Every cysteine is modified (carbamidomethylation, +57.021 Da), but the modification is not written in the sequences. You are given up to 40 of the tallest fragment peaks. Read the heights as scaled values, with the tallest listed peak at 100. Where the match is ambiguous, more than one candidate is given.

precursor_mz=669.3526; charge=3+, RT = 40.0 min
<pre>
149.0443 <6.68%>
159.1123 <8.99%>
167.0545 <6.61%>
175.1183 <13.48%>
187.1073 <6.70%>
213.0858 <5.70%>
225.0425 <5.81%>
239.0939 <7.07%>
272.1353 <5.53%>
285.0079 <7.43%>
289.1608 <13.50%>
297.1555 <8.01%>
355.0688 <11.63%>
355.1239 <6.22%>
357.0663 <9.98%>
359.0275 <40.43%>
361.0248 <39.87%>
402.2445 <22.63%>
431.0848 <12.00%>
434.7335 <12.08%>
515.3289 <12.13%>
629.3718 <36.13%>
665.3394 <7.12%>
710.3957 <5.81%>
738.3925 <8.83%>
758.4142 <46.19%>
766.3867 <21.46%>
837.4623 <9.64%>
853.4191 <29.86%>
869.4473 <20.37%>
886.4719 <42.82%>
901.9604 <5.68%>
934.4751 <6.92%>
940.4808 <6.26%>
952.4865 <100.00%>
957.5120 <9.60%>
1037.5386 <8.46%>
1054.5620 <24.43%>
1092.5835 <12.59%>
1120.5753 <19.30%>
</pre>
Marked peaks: 175.1183 [y1] | 289.1608 [y2] | 402.2445 [y3] | 515.3289 [y4] | 629.3718 [y5] | 758.4142 [y6] | 886.4719 [y7] | 957.5120 [y8] | 1054.5620 [y9] | 187.1073 [b2] | 738.3925 [b6] | 837.4623 [b7] | 952.4865 [b8] | 1120.5753 [b10] | 272.1353 [y2-NH3] | 869.4473 [y7-NH3] | 434.7335 [y7-H2O 2+] | 940.4808 [y8-NH3] | 1037.5386 [y9-NH3] | 901.9604 [y15-NH3 2+] | 934.4751 [b8-H2O] | 159.1123 [a2] | 710.3957 [a6] | 1092.5835 [a10] | 213.0858 [DP internal] | 297.1555 [PAQ internal]
Top candidate: VSTFRFVDPAQENIINR
Conf.: possible, 50%
Other possibilities: VSTFRFVDPAQENLINR [possible, 50%]
Mass alone cannot separate the I and L versions.

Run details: Peptides were produced with trypsin as the protease. Acquired on Orbitrap Fusion.